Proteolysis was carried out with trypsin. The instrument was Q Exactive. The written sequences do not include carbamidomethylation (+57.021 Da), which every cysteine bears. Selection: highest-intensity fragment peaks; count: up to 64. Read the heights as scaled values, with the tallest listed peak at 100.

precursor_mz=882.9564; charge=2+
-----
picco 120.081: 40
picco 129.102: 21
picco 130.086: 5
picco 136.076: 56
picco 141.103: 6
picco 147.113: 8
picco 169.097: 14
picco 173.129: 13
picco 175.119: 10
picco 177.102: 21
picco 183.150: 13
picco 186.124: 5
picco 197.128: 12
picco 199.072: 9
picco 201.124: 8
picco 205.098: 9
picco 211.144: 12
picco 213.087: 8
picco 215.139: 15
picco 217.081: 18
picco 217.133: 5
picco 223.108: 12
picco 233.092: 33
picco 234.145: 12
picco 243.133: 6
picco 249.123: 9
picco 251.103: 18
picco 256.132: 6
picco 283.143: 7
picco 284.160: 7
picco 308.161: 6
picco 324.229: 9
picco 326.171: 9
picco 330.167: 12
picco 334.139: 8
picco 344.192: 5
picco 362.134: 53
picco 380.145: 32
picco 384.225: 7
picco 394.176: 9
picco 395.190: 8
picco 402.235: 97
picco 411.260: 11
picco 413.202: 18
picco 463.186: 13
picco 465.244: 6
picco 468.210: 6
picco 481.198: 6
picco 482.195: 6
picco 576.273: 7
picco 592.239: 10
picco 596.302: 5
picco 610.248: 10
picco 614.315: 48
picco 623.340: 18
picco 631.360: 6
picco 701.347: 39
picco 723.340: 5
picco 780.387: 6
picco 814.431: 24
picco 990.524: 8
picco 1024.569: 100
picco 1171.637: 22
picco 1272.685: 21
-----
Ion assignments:
147.113	y(1) +K
234.145	y(2) +S
402.235	y(4) +PA
614.315	y(6) +PD
701.347	y(7) +S
814.431	y(8) +L
1024.569	y(10) +PI
1171.637	y(11) +F
1272.685	y(12) +T
251.103	b(2) +YS
380.145	b(3) +E
129.102	y(1)-H2O
130.086	y(1)-NH3
384.225	y(4)-H2O
596.302	y(6)-H2O
233.092	b(2)-H2O
362.134	b(3)-H2O
723.340	b(6)-H2O
223.108	a(2)
141.103	internal PA-CO
169.097	internal PA
173.129	internal LS-CO
183.150	internal PI-CO
197.128	internal IT-H2O
199.072	internal SE-H2O
201.124	internal LS
211.144	internal PI
213.087	internal PD
215.139	internal IT
217.081	internal SE
243.133	internal EI
249.123	internal TF
324.229	internal PIL
330.167	internal SEI
411.260	internal PILS
413.202	internal LSPD
468.210	internal PDPAS
623.340	internal PILSPD
120.081	imm F
136.076	imm Y
Proposed peptide: YSEITFPILSPDPASK 99%
Mods: none; Molecular formula: C82H125N17O26; Calculated monoisotopic mass: 1763.8982 Da; Share of listed intensity explained: 82%; Protein: Cytochrome f (petA, A0A0G2QXK5); Order not fixed by the main ion series: Y1-S2, P7-I8, P11-D12, P13-A14